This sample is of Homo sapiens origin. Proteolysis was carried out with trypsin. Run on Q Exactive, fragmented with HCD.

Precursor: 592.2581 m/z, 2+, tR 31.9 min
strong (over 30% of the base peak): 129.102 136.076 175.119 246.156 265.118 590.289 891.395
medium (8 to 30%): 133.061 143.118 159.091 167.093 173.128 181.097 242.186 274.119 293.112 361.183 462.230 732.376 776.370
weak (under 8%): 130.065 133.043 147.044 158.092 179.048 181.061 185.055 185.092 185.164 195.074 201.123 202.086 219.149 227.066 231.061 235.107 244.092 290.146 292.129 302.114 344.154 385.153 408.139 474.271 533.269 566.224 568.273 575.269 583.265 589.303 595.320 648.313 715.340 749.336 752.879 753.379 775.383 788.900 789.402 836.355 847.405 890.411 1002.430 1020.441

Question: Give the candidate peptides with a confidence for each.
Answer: YQ(+0.98)DWGATN(+0.98)AR
Assignment confidence: very high

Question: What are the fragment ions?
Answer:
m/z 175.119: y1
m/z 246.156: y2
m/z 361.183: y3
m/z 462.230: y4
m/z 533.269: y5
m/z 590.289: y6
m/z 776.370: y7
m/z 891.395: y8
m/z 1020.441: y9
m/z 293.112: b2
m/z 408.139: b3
m/z 158.092: y1-NH3
m/z 344.154: y3-NH3
m/z 1002.430: y9-H2O
m/z 265.118: a2
m/z 274.119: DW-CO internal
m/z 302.114: DW internal
m/z 136.076: Imm-Y
m/z 159.091: Imm-W

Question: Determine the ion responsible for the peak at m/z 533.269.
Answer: m/z 533.269 is y5: the last 5 residues (ATNAR), charge 1+.